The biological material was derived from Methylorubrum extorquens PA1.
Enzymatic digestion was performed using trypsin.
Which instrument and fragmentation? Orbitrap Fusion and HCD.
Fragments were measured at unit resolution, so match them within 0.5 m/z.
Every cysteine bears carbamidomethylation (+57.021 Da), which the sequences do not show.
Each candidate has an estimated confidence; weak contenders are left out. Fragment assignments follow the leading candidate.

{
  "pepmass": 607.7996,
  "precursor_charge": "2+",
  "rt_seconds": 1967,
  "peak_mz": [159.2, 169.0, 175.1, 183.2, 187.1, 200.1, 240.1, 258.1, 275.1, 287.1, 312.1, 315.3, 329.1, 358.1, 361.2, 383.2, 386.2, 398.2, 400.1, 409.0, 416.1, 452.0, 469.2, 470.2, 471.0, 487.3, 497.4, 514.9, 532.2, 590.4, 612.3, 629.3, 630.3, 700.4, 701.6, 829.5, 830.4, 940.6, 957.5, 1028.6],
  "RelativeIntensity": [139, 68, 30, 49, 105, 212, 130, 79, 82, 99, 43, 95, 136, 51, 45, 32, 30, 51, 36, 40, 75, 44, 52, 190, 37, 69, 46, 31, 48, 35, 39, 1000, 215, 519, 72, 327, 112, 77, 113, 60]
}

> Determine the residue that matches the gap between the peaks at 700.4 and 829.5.
A difference of 129.1 is observed; it matches glutamate (E), residue mass 129.0.

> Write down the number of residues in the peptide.
Peptide length = 11 residues.

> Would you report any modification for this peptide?
No, nothing to report.

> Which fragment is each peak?
- y1, 175.1
- b2, 187.1
- b3-H2O, 240.1
- b3, 258.1
- y5^2+, 315.3
- y2, 361.2
- b4, 386.2
- y8-H2O^2+, 470.2
- a5, 487.3
- b5-H2O, 497.4
- y9^2+, 514.9
- y4, 532.2
- y5-NH3, 612.3
- y5, 629.3
- y5 isotope, 630.3
- y6, 700.4
- y6 isotope, 701.6
- y7, 829.5
- y7 isotope, 830.4
- y8-NH3, 940.6
- y8, 957.5
- y9, 1028.6

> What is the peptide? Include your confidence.
VSAQEAPGNWR (confidence 99%)

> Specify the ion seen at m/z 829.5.
That peak, m/z 829.5, is y7: the last 7 residues (EAPGNWR), charge 1+.

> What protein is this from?
ABC transporter substrate-binding protein (KEC54_01460, A0AAX3WHR3), residues 38 to 48; the same sequence is also encoded elsewhere (other genes: 2).

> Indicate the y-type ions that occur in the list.
y1, y2, y4, y5, y6, y7, y8 and y9.